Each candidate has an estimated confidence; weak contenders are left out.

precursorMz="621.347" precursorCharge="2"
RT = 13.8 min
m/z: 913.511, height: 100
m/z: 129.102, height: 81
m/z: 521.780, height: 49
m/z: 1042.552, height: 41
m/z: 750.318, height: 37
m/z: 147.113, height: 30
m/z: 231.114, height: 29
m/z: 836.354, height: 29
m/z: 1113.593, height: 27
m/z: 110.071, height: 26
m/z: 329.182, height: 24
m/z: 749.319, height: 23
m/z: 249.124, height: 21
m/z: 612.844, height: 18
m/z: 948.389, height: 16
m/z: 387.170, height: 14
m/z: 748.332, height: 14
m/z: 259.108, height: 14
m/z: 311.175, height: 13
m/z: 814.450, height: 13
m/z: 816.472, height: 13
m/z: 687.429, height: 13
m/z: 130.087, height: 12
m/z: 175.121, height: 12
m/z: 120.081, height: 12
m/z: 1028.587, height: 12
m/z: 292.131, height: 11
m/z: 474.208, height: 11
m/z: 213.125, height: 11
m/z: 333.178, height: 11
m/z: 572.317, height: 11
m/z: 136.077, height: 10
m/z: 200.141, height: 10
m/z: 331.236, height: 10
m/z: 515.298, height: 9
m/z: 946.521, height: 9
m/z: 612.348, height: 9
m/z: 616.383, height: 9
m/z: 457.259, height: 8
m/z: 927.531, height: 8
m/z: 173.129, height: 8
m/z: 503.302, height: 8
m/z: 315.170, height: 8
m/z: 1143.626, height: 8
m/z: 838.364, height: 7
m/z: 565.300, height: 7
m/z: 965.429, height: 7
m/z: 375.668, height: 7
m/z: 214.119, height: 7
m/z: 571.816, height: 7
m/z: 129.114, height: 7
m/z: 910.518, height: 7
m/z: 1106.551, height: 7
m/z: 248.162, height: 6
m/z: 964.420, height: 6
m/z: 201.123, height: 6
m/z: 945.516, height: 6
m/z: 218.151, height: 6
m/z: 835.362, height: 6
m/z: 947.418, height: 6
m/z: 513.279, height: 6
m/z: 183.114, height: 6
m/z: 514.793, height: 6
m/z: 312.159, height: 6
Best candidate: KAEPEALQSLR
Probability: 99%
Modifications: none
Bonds covered: 7 of 10
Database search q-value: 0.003
Protein: MSL complex subunit 3 (MSL3, Q8N5Y2)
Residues: 339-349
Annotation: imm(R) (129.114) | y1 (175.121) | b2-NH3 (183.114) | b2 (200.141) | b3-H2O (311.175) | b3-NH3 (312.159) | b3 (329.182) | y8++ (457.259) | y4 (503.302) | y9++ (521.780) | precursor-H2O++ (612.348) | precursor-NH3++ (612.844) | y5 (616.383) | y7 (816.472) | y8 (913.511) | y9 (1042.552) | y10 (1113.593)

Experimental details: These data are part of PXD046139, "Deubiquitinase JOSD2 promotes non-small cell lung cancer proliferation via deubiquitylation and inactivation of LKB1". The sample derives from Homo sapiens. The sample: material: cell lysate affinity pull-down. Digestion of the proteins employed trypsin. Peptides were fragmented with HCD and the spectra were recorded on Q Exactive Plus.